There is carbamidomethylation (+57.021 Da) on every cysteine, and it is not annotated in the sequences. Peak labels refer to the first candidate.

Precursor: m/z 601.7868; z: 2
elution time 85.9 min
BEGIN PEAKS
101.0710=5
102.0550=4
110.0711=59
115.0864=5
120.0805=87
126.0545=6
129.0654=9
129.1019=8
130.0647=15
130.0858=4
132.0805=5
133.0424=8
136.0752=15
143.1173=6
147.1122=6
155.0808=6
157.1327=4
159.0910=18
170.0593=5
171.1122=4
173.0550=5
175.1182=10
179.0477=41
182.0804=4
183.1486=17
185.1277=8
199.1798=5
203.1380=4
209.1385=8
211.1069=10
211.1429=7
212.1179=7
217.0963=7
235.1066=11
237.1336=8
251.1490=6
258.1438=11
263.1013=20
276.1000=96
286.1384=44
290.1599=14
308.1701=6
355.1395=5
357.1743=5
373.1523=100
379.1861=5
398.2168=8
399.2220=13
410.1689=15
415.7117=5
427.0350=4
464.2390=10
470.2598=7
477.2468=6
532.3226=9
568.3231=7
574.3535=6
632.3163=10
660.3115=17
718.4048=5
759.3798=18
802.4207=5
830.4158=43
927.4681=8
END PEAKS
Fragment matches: {"179.0477": "y1", "276.1000": "y2", "373.1523": "y3", "263.1013": "b2", "410.1689": "b3", "660.3115": "b5", "759.3798": "b6", "830.4158": "b7", "415.7117": "b7(2+)", "927.4681": "b8", "464.2390": "b8(2+)", "355.1395": "y3-18", "235.1066": "a2", "632.3163": "a5", "802.4207": "a7", "143.1173": "int. VA-28", "171.1122": "int. VA", "209.1385": "int. HV-28", "237.1336": "int. HV", "251.1490": "int. IH", "308.1701": "int. HVA", "398.2168": "int. FIH", "110.0711": "Imm-H", "120.0805": "Imm-F", "133.0424": "Imm-C(cam)"}
Top hit: FDFIHVAPPC
Estimated probability: 0.99
Mods: only the fixed ones
Chemical formula: C57H79N13O14S
Precursor error: +0.0 ppm
Neutral mass: 1201.559 Da
Peptide ends: one end was not made by the enzyme
Residues whose order the peaks leave open: F1-D2, I4-H5

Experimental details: Derived from Brugia malayi. Sample details: material: microfilariae; time: microfilariae; treatment: PNGase F deglycosylation in 18O water; extract: total tryptic peptides (no enrichment). The proteins had been digested by trypsin. Instrument: Q Exactive, HCD.